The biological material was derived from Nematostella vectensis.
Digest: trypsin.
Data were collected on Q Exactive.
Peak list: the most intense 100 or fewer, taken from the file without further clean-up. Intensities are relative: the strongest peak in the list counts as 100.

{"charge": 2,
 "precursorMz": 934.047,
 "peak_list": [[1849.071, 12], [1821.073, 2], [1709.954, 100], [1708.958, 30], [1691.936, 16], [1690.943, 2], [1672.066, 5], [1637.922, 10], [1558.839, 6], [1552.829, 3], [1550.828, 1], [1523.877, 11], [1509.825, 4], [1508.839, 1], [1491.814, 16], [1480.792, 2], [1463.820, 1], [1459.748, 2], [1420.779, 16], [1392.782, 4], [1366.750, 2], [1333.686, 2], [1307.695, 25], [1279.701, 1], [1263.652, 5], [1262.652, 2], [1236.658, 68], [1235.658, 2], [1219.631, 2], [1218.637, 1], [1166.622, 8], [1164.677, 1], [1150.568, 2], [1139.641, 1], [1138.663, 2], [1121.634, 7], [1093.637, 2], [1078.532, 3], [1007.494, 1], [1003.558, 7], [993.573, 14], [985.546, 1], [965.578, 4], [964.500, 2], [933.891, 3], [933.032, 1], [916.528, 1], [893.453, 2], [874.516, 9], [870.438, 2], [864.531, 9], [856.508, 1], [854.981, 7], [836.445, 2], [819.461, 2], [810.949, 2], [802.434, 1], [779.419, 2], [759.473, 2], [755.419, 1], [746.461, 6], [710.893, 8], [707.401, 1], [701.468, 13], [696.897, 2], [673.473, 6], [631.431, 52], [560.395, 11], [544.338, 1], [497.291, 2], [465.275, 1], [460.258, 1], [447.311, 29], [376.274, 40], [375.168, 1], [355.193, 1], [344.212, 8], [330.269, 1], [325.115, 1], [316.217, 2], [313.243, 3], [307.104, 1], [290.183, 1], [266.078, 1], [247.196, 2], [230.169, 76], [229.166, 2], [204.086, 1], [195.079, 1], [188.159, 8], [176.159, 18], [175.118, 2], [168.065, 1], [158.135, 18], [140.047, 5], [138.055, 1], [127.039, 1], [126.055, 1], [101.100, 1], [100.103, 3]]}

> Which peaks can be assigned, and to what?
376.274 (y1 +K[TMT6plex]), 447.311 (y2 +A), 560.395 (y3 +L), 631.431 (y4 +A), 746.461 (y5 +D), 1166.622 (y8 +QEY), 1523.877 (y9 +K[TMT6plex]), 344.212 (b1 +[TMT6plex]-N), 701.468 (b2 +K[TMT6plex]), 1121.634 (b5 +QEY), 1236.658 (b6 +D), 1307.695 (b7 +A), 1420.779 (b8 +L), 710.893 (b8^2+), 1491.814 (b9 +A), 1218.637 (b6-18), 1219.631 (b6-17), 316.217 (a1), 673.473 (a2), 1093.637 (a5), 1279.701 (a7), 1392.782 (a8), 1463.820 (a9), 230.169 (tag ion)

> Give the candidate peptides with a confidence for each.
[TMT6plex]-NK[TMT6plex]QEYDALAK[TMT6plex]
Confidence: 99%

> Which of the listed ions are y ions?
y1, y2, y3, y4, y5, y8 and y9.

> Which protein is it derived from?
THO complex subunit 7 homolog (thoc7, A7RX34), residues 111 to 120.

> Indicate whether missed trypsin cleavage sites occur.
1, on the C-terminal side of K2.